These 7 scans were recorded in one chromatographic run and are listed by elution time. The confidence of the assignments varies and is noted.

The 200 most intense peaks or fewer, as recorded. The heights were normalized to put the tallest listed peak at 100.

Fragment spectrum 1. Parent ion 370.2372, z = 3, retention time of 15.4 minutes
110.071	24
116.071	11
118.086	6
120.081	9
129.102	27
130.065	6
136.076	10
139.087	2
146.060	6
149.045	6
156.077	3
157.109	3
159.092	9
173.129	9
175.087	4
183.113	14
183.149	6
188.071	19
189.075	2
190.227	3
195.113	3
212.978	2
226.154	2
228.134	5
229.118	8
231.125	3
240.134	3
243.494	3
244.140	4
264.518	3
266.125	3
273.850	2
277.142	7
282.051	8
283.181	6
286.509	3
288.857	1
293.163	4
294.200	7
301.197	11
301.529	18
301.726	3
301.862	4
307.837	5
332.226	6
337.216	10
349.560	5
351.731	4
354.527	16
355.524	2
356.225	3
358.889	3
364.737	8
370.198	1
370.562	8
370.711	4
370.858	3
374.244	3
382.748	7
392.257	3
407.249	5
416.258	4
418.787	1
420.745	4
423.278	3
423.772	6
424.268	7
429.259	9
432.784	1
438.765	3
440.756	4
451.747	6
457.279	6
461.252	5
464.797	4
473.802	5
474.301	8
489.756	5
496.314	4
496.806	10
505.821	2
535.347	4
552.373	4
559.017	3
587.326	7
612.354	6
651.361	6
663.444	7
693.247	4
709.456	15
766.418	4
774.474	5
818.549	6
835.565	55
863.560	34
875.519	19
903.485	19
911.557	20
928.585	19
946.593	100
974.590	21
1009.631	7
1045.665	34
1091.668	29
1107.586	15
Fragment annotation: 118.086 (y1), 351.731 (y6++), 407.249 (b3), 535.347 (b4), 663.444 (b5), 332.226 (b5++), 382.748 (b6++), 863.560 (b7), 496.314 (b8++), 228.134 (y2-H2O), 229.118 (y2-NH3), 277.142 (b2-NH3), 423.278 (b7-H2O++), 423.772 (b7-NH3++), 974.590 (b8-NH3), 835.565 (a7), 110.071 (Imm-H)
Peptide matches:
  HRIKKTVQV (0.99)
Mass error: +1.9 ppm
Bonds covered: 6 of 8
From protein: Septin-7 (SEPTIN7, Q16181)

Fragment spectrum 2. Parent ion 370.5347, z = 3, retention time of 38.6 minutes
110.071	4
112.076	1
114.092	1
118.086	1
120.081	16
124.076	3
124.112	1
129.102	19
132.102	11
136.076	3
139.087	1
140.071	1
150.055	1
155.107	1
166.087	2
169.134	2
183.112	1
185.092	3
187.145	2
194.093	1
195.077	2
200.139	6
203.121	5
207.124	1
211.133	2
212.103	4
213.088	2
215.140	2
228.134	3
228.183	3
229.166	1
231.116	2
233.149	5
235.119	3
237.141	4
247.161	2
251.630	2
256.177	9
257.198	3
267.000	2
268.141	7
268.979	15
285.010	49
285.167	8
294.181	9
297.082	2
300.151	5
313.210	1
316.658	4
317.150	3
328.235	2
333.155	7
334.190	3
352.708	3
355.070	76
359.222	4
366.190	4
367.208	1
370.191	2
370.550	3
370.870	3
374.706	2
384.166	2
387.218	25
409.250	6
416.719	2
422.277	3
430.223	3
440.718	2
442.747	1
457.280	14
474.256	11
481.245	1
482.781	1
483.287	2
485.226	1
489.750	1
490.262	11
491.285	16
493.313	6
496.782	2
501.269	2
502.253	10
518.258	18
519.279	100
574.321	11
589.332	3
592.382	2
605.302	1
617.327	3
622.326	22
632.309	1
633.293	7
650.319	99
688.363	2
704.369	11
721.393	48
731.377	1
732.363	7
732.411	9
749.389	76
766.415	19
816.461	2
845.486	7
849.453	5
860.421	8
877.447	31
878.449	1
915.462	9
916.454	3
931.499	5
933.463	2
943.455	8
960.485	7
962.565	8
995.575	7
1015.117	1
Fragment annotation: 132.102 (y1), 233.149 (y2), 285.167 (b2), 519.279 (b4), 650.319 (b5), 749.389 (b6), 877.447 (b7), 489.750 (b8++), 114.092 (y1-H2O), 215.140 (y2-H2O), 268.141 (b2-NH3), 501.269 (b4-H2O), 502.253 (b4-NH3), 251.630 (b4-NH3++), 632.309 (b5-H2O), 633.293 (b5-NH3), 316.658 (b5-H2O++), 317.150 (b5-NH3++), 731.377 (b6-H2O), 732.363 (b6-NH3), 366.190 (b6-H2O++), 860.421 (b7-NH3), 430.223 (b7-H2O++), 960.485 (b8-H2O), 491.285 (a4), 622.326 (a5), 721.393 (a6), 849.453 (a7), 200.139 (VQ-CO internal), 203.121 (MV-CO internal), 207.124 (PH-CO internal), 228.134 (VQ internal), 231.116 (MV internal), 235.119 (PH internal), 110.071 (Imm-H), 878.449 (b7 iso1)
Peptide matches:
  QRPHMVQTL (0.99)
Mass error: +1.0 ppm
Bonds covered: 6 of 8
Probable second peptide in the scan: RVMMVAKKF (3+, m/z 370.55): 166.087 (y1), 256.177 (b2), 294.181 (y2), 387.218 (b3), 422.277 (y3), 493.313 (y4), 518.258 (b4), 592.382 (y5), 617.327 (b5), 688.363 (b6), 816.461 (b7)

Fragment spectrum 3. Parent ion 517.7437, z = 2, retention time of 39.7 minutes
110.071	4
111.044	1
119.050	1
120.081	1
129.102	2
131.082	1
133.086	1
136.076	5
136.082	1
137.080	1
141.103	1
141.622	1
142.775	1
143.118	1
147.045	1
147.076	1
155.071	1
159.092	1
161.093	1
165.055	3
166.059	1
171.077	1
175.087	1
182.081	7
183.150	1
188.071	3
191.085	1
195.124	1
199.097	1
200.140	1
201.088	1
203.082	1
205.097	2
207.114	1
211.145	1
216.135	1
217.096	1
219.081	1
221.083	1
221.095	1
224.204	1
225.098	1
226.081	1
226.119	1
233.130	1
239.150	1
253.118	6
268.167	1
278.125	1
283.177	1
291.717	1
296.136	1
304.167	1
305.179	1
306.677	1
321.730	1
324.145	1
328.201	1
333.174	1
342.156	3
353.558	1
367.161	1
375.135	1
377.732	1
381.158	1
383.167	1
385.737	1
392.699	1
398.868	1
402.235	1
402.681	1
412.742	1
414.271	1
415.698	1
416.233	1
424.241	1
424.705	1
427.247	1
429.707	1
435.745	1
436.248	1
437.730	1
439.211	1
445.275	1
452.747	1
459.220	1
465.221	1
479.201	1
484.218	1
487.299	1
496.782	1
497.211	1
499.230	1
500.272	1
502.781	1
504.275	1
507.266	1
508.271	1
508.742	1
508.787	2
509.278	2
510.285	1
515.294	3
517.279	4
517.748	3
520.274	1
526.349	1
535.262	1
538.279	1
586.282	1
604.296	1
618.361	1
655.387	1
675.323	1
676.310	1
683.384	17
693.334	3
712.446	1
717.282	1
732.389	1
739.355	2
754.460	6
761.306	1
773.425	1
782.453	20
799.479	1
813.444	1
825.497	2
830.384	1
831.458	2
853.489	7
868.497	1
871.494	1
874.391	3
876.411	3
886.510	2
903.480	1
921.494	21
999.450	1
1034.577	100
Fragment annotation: 205.097 (y1), 342.156 (y2), 538.279 (y4), 739.355 (y6), 876.411 (y7), 296.136 (b3), 383.167 (b4), 497.211 (b5), 693.334 (b7), 830.384 (b8), 415.698 (b8++), 324.145 (y2-H2O), 429.707 (y7-H2O++), 465.221 (y8-H2O++), 278.125 (b3-H2O), 479.201 (b5-H2O), 675.323 (b7-H2O), 676.310 (b7-NH3), 131.082 (a2), 508.742 (precursor-H2O++), 517.748 (precursor++), 110.071 (Imm-H), 159.092 (Imm-W)
Peptide matches:
  SAHSNPVHW (0.90)
Mass error: -0.1 ppm
Bonds covered: 6 of 8
From protein: Multiple PDZ domain protein (MPDZ, O75970)
Probable second peptide in the scan: SSDKSVKVW (2+, m/z 518.28): 304.167 (y2), 604.296 (b6), 618.361 (y5), 732.389 (b7), 831.458 (b8)

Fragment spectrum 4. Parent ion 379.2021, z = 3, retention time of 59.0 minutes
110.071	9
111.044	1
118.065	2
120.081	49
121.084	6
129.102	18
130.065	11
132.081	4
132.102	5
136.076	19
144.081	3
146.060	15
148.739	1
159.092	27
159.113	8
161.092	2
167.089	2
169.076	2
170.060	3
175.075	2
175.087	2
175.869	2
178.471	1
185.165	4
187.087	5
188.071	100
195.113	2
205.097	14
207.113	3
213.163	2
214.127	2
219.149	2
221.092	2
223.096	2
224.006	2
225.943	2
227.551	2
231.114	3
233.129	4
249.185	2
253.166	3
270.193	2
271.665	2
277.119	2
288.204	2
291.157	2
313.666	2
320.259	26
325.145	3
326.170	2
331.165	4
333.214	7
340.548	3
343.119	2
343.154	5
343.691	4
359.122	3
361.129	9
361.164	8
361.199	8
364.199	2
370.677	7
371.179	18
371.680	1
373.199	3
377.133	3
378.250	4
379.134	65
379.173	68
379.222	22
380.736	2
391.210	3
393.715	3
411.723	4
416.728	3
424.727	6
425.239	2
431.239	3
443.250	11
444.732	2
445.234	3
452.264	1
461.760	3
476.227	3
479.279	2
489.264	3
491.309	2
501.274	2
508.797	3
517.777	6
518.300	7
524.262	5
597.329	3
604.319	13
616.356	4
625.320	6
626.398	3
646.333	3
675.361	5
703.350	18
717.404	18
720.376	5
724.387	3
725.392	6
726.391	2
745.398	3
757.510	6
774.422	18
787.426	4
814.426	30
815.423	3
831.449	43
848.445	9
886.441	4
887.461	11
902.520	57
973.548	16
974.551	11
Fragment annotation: 205.097 (y1), 361.199 (y2), 476.227 (y3), 604.319 (y4), 717.404 (y5), 848.445 (y6), 424.727 (y6++), 517.777 (y8++), 187.087 (y1-H2O), 161.092 (a2), 373.199 (precursor-H2O+++), 159.092 (Imm-W)
Peptide matches:
  TSVMLKDRW (0.90)
Mass error: -1.0 ppm
Bonds covered: 7 of 8
From protein: Telomeric repeat-binding factor 1 (TERF1, P54274)

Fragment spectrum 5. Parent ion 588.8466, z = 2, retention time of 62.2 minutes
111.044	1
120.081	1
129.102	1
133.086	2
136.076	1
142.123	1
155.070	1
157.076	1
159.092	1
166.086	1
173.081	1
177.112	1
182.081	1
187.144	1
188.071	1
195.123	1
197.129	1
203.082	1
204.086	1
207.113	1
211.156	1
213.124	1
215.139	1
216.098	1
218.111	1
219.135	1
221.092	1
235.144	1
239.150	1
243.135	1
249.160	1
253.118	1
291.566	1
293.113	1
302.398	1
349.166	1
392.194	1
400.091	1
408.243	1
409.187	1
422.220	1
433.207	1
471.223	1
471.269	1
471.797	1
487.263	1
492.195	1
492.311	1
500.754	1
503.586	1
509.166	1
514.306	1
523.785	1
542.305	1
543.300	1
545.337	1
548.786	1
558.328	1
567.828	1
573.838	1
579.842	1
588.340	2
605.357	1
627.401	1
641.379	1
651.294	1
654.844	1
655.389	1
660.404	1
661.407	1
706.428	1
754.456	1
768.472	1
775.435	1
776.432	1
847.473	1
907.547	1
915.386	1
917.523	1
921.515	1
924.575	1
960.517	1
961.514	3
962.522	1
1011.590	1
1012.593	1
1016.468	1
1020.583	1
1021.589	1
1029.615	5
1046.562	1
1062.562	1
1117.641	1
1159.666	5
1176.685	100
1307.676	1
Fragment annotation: 166.086 (y1), 253.118 (y2), 706.428 (y6), 921.515 (y8), 1020.583 (y9), 471.269 (b4), 542.305 (b5), 655.389 (b6), 768.472 (b7), 924.575 (b8), 1011.590 (b9), 392.194 (y3-NH3), 239.150 (b2-NH3), 907.547 (b8-NH3), 514.306 (a5), 579.842 (precursor-H2O++), 1176.685 (precursor), 120.081 (Imm-F), 1012.593 (b9 iso1), 1021.589 (y9 iso1)
Peptide matches:
  RVSQALIRSF (0.60)
  something unlisted (0.40)

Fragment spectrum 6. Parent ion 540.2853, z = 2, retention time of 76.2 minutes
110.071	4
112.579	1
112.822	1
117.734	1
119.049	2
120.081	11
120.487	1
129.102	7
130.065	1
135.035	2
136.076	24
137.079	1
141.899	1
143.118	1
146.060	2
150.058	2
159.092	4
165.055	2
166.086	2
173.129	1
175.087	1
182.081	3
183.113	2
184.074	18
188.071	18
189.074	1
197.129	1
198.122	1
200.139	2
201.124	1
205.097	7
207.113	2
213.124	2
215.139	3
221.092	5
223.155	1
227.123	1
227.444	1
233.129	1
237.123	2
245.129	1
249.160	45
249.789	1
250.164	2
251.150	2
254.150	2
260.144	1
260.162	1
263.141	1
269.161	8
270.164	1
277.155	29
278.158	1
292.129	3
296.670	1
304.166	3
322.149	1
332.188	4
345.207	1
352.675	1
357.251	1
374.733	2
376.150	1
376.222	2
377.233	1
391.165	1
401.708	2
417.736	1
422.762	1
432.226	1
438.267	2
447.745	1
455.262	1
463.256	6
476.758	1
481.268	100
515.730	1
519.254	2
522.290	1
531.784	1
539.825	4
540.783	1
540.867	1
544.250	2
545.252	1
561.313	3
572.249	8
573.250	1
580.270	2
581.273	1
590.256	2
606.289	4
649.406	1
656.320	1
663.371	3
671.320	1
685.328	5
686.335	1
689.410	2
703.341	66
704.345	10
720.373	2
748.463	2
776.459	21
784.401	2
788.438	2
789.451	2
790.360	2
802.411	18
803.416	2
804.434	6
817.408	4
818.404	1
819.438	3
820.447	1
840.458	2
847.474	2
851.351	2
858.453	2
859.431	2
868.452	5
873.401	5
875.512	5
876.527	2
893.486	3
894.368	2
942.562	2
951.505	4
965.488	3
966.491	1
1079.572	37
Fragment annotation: 205.097 (y1), 292.129 (y2), 561.313 (y4), 689.410 (y5), 345.207 (y5++), 804.434 (y6), 951.505 (y7), 391.165 (b4), 519.254 (b5), 788.438 (b7), 858.453 (b8-NH3), 120.081 (Imm-F), 159.092 (Imm-W)
Peptide matches:
  GAFDKLRSW (0.90)
Mass error: +0.1 ppm
Bonds covered: 6 of 8
From protein: Formin-like protein 3 (FMNL3, Q8IVF7)

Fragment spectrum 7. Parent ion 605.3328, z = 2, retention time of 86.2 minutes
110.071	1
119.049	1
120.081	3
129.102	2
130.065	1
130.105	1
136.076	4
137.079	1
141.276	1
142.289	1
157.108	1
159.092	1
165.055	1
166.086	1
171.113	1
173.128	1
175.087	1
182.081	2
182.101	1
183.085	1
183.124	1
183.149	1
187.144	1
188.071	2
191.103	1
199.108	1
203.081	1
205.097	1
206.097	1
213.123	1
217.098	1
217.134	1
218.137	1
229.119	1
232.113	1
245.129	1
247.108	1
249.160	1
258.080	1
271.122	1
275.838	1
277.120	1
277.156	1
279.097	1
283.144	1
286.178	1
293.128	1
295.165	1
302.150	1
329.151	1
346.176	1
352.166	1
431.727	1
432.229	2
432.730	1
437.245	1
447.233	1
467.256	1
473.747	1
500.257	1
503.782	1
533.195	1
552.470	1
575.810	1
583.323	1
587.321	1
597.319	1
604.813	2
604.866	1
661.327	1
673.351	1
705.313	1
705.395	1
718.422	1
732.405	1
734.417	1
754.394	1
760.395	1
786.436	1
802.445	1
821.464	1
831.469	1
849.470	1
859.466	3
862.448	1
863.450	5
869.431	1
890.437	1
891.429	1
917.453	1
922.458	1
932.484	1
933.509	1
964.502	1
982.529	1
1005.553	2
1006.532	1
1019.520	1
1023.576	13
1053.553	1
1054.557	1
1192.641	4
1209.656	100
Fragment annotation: 205.097 (y1), 869.431 (y6), 982.529 (y7), 1053.553 (y8), 718.422 (b6), 849.470 (b7), 1005.553 (b8), 964.502 (y7-H2O), 587.321 (b5-H2O), 831.469 (b7-H2O), 821.464 (a7), 1209.656 (precursor), 136.076 (Imm-Y), 159.092 (Imm-W), 137.079 (Imm-Y iso1), 1054.557 (y8 iso1)
Peptide matches:
  RAIYTIMRW (0.90)
Mass error: +1.8 ppm
Bonds covered: 6 of 8
From protein: Unconventional myosin-Ig (MYO1G, B0I1T2)

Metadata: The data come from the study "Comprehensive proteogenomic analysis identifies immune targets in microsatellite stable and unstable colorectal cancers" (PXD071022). Source organism: Homo sapiens. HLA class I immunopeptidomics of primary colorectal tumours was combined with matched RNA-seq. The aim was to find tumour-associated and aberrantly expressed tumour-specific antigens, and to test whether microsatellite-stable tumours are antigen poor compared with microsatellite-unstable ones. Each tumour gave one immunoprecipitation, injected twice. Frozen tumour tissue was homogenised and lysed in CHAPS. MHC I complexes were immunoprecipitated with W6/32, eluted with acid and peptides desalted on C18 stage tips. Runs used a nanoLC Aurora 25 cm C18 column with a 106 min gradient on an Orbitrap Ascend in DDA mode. Enzyme field: none; sample not digested. The instrument was Orbitrap Ascend.